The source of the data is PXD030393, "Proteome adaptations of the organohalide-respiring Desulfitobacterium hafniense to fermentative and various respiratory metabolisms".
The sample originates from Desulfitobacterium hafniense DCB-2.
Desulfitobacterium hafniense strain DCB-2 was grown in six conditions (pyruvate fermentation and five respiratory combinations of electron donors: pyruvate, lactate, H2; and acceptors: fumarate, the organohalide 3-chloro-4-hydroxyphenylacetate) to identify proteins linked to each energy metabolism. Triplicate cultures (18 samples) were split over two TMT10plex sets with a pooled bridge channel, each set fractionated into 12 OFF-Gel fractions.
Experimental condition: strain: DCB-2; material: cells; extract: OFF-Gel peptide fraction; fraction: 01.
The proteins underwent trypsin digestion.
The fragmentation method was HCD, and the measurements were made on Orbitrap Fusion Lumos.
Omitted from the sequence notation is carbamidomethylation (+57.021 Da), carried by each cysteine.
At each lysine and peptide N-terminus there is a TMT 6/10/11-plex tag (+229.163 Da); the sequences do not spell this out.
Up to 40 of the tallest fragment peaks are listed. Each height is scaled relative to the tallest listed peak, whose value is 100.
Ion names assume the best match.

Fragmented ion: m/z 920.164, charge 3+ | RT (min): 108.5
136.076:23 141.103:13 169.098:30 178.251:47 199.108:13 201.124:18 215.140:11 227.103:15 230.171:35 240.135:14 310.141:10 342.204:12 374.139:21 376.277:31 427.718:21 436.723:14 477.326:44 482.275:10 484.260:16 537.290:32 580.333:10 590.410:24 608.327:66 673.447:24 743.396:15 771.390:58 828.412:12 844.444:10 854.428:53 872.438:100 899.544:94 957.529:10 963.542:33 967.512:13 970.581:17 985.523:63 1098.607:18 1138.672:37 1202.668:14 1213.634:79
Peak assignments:
m/z 376.277: y1 +K
m/z 477.326: y2 +T
m/z 590.410: y3 +I
m/z 963.542: y6 +PEM(ox)
m/z 482.275: y6^2
m/z 1202.668: y9 +PAA
m/z 537.290: b3 +GSY
m/z 608.327: b4 +A
m/z 771.390: b5 +Y
m/z 872.438: b6 +T
m/z 985.523: b7 +L
m/z 1098.607: b8 +I
m/z 1213.634: b9 +D
m/z 673.447: y4-CH4SO
m/z 899.544: y6-CH4SO
m/z 970.581: y7-CH4SO
m/z 1138.672: y9-CH4SO
m/z 854.428: b6-H2O
m/z 967.512: b7-H2O
m/z 580.333: a4
m/z 743.396: a5
m/z 844.444: a6
m/z 957.529: a7
m/z 141.103: int PA-CO
m/z 169.098: int PA
m/z 199.108: int TP
m/z 215.140: int TL
m/z 227.103: int PE
m/z 240.135: int PAA
m/z 342.204: int LID
m/z 374.139: int PEM(ox)
m/z 136.076: imm Y
m/z 230.171: whole tag
Hits:
1. GSYAYTLIDIETPAAPEM(ox)ITK (0.99)
Molecular formula: C119[13C]8H202N24[15N]2O39S | Theoretical neutral mass: 2757.4552 Da | Backbone bonds with an ion: 12 of 20 | Protein: D-3-phosphoglycerate dehydrogenase (Dhaf_4578, B8FWT1) | Protein positions: 353-373 | Organism: Desulfitobacterium hafniense | Neutral mass: 2757.470 Da | Residues whose order the peaks leave open: G1-Y3, I10-T12, P13-A15, P16-M18